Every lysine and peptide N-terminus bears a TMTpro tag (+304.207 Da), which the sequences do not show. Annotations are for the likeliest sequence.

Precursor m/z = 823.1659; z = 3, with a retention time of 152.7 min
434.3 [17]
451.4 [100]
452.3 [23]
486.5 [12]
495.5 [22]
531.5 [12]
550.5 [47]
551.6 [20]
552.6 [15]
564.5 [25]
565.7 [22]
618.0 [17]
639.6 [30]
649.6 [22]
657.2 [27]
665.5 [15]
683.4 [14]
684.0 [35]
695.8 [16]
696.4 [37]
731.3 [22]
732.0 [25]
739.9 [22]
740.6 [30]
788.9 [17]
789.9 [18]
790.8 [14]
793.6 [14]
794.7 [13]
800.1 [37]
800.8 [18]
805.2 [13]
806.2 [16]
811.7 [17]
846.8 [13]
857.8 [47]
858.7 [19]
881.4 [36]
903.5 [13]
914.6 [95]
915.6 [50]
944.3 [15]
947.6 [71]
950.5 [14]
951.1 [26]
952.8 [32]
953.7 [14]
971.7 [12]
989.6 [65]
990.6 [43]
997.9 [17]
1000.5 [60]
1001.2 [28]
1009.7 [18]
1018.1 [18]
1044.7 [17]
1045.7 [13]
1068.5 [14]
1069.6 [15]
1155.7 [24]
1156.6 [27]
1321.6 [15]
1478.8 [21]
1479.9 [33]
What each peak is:
* 451.4 = y1
* 989.6 = y6
* 1000.5 = b16-H2O 2+
* 990.6 = y6 isotope
* 952.8 = b15 2+
* 657.2 = y9 2+
* 564.5 = y2
* 1155.7 = b8
* 452.3 = y1 isotope
* 739.9 = b11 2+
* 495.5 = y6 2+
* 1478.8 = b11
* 788.9 = b12 2+
* 434.3 = y1-NH3
* 618.0 = b9-H2O 2+
* 665.5 = y3
* 683.4 = b10 2+
* 793.6 = y4
* 1068.5 = b7
* 903.5 = b6-H2O
* 971.7 = y6-H2O
* 531.5 = b2
Sequence: LLFGEGFSPLLPVQTIK
Confidence: very strong
PTMs: only the fixed ones
Molecular formula: C106[13C]14H193N21[15N]4O29
Monoisotopic mass: 2466.4747 Da
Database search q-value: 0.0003
Protein match: Forkhead box protein M1 (FOXM1, Q08050)
Protein positions: 444-460
Protein's organism: Homo sapiens
Neutral mass: 2466.476 Da
Residues the ladder does not order: L1-L2, F3-F7, P9-L10

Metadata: This one is from Homo sapiens. Experimental condition: strain: HEK293T; material: cultured cells; extract: AHA-labelled newly synthesized proteins, streptavidin enrichment. The protease here was trypsin. Recorded with CID fragmentation (instrument: Orbitrap Fusion Lumos). Low-resolution MS/MS; allow 0.5 m/z on fragment masses.